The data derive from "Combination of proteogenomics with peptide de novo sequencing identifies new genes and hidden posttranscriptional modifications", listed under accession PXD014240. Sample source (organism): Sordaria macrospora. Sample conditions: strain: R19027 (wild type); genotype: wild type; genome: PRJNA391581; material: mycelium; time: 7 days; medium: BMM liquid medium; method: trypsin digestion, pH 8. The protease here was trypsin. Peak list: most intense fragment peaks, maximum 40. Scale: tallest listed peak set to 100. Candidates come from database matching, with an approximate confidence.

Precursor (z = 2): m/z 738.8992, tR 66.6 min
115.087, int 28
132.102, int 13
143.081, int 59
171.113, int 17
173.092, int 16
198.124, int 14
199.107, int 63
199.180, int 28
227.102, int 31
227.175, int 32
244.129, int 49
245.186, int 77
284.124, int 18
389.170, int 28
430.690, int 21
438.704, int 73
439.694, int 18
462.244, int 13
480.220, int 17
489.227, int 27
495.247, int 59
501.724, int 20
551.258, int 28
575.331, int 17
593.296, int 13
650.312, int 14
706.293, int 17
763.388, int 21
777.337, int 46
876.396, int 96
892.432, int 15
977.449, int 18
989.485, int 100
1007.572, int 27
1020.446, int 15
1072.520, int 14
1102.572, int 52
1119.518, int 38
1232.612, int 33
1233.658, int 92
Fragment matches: a2 115.09; y1 132.10; b2 143.08; y2-H2O 227.18; b3 244.13; y2 245.19; PEG internal 284.12; b11-H2O 2+ 501.72; b12-H2O 2+ 551.26; y10 1007.57; b11 1020.45; b12 1119.52; b13 1232.61; y12 1233.66
Best match: AATPEGMGPHAVILL
Assignment confidence: near certain, 99%
Alternative assignments: none
PTMs: none
Error: +2.2 ppm
Cleavages seen: 7 of 14
Species: Sordaria macrospora
Precursor neutral mass: 1475.784 Da
Residues whose order the peaks leave open: P4-E5, G6-A11